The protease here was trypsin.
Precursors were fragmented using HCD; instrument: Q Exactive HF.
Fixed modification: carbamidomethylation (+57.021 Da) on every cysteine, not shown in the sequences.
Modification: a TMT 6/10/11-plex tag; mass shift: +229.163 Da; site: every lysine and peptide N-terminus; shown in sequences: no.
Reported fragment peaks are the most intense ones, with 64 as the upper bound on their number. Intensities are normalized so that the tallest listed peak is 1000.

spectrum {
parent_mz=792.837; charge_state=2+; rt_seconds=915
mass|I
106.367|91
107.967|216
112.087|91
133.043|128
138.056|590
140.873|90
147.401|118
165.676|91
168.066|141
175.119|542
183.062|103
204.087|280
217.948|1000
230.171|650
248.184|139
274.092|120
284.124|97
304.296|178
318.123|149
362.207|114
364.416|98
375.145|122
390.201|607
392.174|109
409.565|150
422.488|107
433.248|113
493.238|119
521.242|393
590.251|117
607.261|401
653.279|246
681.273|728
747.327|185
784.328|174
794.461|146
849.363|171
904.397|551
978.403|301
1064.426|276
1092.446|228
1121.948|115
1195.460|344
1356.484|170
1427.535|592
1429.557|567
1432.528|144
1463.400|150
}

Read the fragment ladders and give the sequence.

The 2+ precursor at m/z 792.837 corresponds to a neutral mass of 1583.659 Da.

y ladder, read from the C-terminal end, beginning with water plus a proton (19.018):
y1 175.119: +156.101 = R
y3 392.174: +217.055 = a gap that fits C(+57.02) + G (order open)
y5 607.261: +215.087 = a gap that fits N + T, or Q + S (order open)
y ion 904.397: +297.136 = a gap (residues unknown)
y ion 1064.426: +160.029 = C(+57.02)
y ion 1195.460: +131.034 = M
Delta mass, final y ion to intact peptide (MH+): 389.21 = C(+57.02) with the terminal +229.16

b series (read from the N-terminus; start 1.007, a proton):
b1 390.201: +389.194 = C(+57.02) with the terminal +229.16
b2 521.242: +131.041 = M
b3 681.273: +160.031 = C(+57.02)
b5 849.363: +168.090 = a gap that fits A + P (order open)
b6 978.403: +129.040 = E
b7 1092.446: +114.043 = N

Joining the ladders at b 1092.446 and y 392.174: 101.05 = T

Result: CMC{168.090}ENT{217.055}R, incomplete where a mass is shown.

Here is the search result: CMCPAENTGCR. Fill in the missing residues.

PA weighs 168.090, for the gap of 168.090.
GC[Carbamidomethyl] weighs 217.052, for the gap of 217.055.
The peptide's calculated mass is 1583.652 Da.

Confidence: 99%
Identified fragments:
681.27  b3
230.17  tag ion
390.20  b1
904.40  y8
175.12  y1
607.26  y5
521.24  b2
1195.46  y10
978.40  b6
1064.43  y9
653.28  a3
1092.45  b7
784.33  precursor-17(2+)
849.36  b5
318.12  y2-17
133.04  imm C(cam)
375.15  y3-17
362.21  a1
392.17  y3
112.09  imm R-17